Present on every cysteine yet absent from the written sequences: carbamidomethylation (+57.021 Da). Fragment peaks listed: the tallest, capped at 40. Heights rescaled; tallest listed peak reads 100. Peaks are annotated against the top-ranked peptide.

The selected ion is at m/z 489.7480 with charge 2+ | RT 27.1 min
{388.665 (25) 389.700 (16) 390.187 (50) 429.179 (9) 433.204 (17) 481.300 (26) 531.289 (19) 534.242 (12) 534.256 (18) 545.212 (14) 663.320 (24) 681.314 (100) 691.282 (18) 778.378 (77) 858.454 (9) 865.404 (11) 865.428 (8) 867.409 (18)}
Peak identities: y5 (534.26) | y6 (681.31) | y7 (778.38) | y8 (865.40) | y8^2+ (433.20) | y6-H2O (663.32)
Ranking: {"ISPFDSNAK": 0.99}
PTMs: none; Theoretical neutral mass: 977.4818 Da; Residues whose order the peaks leave open: D5-K9

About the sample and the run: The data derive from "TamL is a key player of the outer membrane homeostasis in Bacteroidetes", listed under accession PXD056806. The sample was sourced from Flavobacterium johnsoniae. Protease: trypsin. Mass spectrometer used: timsTOF Pro.